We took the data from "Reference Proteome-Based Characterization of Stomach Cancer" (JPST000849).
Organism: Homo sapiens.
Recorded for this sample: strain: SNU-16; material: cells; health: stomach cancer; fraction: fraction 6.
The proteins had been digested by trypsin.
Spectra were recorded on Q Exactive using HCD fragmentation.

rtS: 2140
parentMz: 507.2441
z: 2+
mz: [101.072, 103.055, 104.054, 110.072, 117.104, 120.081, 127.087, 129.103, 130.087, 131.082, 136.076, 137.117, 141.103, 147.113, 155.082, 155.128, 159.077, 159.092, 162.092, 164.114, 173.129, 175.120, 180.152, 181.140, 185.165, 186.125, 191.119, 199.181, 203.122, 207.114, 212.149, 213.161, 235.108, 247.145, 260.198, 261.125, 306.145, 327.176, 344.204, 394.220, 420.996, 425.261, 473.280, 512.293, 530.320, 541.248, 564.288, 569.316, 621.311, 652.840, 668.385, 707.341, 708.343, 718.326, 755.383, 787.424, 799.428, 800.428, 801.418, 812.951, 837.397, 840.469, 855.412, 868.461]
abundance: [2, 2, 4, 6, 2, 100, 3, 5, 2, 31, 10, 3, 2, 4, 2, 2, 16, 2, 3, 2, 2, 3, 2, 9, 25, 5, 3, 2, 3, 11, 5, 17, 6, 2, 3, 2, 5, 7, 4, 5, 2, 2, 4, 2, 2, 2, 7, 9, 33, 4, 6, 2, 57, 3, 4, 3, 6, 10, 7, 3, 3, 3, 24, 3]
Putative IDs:
#1 SAFSGGYYR[+6.0201] - 99%
Mods: a heavy SILAC label on R9
Precursor mass error: +2.6 ppm
Matched intensity: 62%
Bond coverage: 6 of 8
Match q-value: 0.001
From protein: Mitochondrial import inner membrane translocase subunit TIM14 (DNAJC19, Q96DA6)
Residues: 43-51
Taxon: Homo sapiens
Order not fixed by the main ion series: S1-A2, G6-Y7
Fragment annotation: imm(F) (120.081), a(2) (131.082), imm(Y) (136.076), b(2) (159.077), y(1)-NH3 (164.114), y(1) (181.140), FS-CO internal (207.114), FS internal (235.108), b(3) (306.145), y(2)-NH3 (327.176), y(2) (344.204), y(4) (564.288), y(5) (621.311), y(6) (708.343), y(7)-H2O (837.397), y(7) (855.412)